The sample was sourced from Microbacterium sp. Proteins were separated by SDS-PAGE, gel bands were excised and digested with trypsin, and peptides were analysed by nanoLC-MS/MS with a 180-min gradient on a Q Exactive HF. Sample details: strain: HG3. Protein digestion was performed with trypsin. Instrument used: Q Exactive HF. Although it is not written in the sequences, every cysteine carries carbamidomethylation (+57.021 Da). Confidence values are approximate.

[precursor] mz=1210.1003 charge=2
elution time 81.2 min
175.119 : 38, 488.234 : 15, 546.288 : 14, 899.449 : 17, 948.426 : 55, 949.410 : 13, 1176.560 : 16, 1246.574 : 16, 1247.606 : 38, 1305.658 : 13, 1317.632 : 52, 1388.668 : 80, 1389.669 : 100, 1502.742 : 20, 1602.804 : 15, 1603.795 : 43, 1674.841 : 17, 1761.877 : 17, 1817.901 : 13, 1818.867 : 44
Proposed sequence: IATSDLGSATIAAAQ(deam)VSEADELER (50%); or IATSDLGSATIAAAQVSEADELER with an M+1 precursor (5%)
Deamidation and a 13C precursor both add about 1 Da.
Peaks accounted for for the first candidate:
175.119 → y1
488.234 → b5
546.288 → y4
899.449 → b10-18
948.426 → y8
1176.560 → y10
1247.606 → y11
1389.669 → y13
1502.742 → y14
1603.795 → y15
1674.841 → y16
1761.877 → y17
1818.867 → y18